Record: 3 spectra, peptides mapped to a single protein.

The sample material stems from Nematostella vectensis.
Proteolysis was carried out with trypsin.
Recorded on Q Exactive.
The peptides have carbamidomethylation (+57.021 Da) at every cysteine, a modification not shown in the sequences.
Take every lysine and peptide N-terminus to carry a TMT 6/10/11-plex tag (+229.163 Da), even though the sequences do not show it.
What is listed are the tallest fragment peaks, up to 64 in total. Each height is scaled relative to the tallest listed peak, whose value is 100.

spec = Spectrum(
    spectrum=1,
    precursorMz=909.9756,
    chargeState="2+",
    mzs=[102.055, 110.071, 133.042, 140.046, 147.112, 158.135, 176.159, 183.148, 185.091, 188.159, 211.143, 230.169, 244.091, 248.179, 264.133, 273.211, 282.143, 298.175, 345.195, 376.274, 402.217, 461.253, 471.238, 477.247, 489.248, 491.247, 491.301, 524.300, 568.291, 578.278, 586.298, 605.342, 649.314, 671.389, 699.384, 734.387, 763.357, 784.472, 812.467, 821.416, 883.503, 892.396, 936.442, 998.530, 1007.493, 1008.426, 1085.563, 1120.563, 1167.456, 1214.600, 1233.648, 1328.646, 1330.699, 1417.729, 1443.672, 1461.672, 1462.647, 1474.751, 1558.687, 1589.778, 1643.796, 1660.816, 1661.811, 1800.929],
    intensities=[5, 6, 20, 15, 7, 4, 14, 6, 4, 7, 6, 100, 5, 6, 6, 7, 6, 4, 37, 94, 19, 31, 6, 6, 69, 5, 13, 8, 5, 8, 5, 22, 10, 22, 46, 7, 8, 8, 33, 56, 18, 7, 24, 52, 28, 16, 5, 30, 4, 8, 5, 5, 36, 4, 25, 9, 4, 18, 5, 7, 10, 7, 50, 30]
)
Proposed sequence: DGSPILADSENDK - 99%
Fragment matches: 230.169 = cleaved tag | 376.274 = y1 | 489.248 = b3 | 821.416 = y5 | 998.530 = b8 | 699.384 = b5 | 345.195 = b1 | 1330.699 = y10 | 812.467 = b6 | 461.253 = a3 | 1120.563 = y8 | 1443.672 = b12 | 936.442 = y6 | 671.389 = a5 | 605.342 = y3 | 402.217 = b2 | 1474.751 = y12 | 883.503 = b7 | 491.301 = y2 | 1214.600 = b10 | 784.472 = a6 | 734.387 = y4 | 183.148 = internal PI-CO | 471.238 = b3-H2O | 211.143 = internal PI | 568.291 = b4-H2O | 102.055 = Imm-E | 244.091 = internal EN | 586.298 = b4 | 1328.646 = b11 | 1085.563 = b9 | 1233.648 = y9 | 1417.729 = y11 | 185.091 = internal SP | 298.175 = internal SPI

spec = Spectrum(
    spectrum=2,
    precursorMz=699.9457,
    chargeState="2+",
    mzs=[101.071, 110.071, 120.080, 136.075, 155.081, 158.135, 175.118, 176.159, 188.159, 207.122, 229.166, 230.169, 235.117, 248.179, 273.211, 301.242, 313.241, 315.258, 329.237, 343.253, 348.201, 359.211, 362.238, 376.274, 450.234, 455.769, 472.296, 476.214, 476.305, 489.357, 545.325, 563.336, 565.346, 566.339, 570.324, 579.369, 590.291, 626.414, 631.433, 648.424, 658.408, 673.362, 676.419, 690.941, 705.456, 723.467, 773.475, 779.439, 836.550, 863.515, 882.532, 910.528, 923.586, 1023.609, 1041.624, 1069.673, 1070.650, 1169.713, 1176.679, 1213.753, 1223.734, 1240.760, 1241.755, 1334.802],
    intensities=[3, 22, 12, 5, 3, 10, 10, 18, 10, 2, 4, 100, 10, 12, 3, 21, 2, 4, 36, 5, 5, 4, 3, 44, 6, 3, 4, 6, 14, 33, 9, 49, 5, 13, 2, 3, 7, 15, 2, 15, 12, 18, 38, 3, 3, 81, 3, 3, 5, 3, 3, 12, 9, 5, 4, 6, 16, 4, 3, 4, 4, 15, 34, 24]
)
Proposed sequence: VFSLPHLK - 99%
Fragment matches: 230.169 = cleaved tag | 723.467 = y4 | 563.336 = b3 | 376.274 = y1 | 676.419 = b4 | 329.237 = b1 | 489.357 = y2 | 110.071 = Imm-H | 301.242 = a1 | 1070.650 = y7 | 648.424 = a4 | 626.414 = y3 | 476.305 = b2 | 120.080 = Imm-F | 658.408 = b4-H2O | 910.528 = b6 | 235.117 = internal PH | 545.325 = b3-H2O | 923.586 = y6 | 1023.609 = b7 | 836.550 = y5 | 348.201 = internal LPH | 362.238 = y4 2+ | 882.532 = a6 | 773.475 = b5 | 705.456 = y4-H2O | 690.941 = precursor-H2O 2+ | 455.769 = b6 2+ | 207.122 = internal PH-CO

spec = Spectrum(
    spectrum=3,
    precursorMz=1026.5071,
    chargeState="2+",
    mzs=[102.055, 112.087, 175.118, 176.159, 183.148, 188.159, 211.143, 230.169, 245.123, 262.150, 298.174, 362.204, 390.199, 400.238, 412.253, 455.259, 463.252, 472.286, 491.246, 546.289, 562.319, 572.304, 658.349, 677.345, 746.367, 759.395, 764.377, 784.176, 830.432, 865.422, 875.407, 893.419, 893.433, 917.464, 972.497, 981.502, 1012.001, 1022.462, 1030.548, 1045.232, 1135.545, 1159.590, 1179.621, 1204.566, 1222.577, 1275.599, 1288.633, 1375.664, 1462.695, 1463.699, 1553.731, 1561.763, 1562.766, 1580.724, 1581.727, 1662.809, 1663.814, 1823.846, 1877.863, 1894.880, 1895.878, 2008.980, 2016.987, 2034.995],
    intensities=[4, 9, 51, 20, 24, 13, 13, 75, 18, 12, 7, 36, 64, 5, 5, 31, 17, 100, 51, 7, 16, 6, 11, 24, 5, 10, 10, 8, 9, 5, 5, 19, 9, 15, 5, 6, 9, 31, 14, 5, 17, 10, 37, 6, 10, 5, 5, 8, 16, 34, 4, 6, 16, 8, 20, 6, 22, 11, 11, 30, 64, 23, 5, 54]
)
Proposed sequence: CTVSSEELSATGEPISR - 99%
Fragment matches: 472.286 = y4 | 230.169 = cleaved tag | 390.199 = b1 | 175.118 = y1 | 491.246 = b2 | 362.204 = a1 | 455.259 = y4-NH3 | 1022.462 = b7 | 677.345 = b4 | 183.148 = internal PI-CO | 893.419 = b6 | 245.123 = y2-NH3 | 463.252 = a2 | 1135.545 = b8 | 1462.695 = y14 | 562.319 = a3 | 917.464 = y9 | 1030.548 = y10 | 211.143 = internal PI | 262.150 = y2 | 658.349 = y6 | 1159.590 = y11 | 759.395 = y7 | 764.377 = b5 | 1222.577 = b9 | 830.432 = y8 | 112.087 = Imm-R-NH3 | 1580.724 = b13 | 1375.664 = y13 | 298.174 = internal PIS | 1662.809 = y16 | 1204.566 = b9-H2O | 572.304 = b3-H2O | 1561.763 = y15 | 1275.599 = b10-H2O | 746.367 = b5-H2O | 865.422 = a6 | 1288.633 = y12 | 875.407 = b6-H2O | 102.055 = Imm-E

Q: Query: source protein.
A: Lethal giant larvae homologue 2 domain-containing protein (NEMVEDRAFT_v1g85009, A7RKR7).

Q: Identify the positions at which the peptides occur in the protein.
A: CTVSSEELSATGEPISR (624-640), DGSPILADSENDK (780-792), VFSLPHLK (812-819).

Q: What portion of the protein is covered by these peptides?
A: They cover 4% of the protein, 38 of its 920 residues.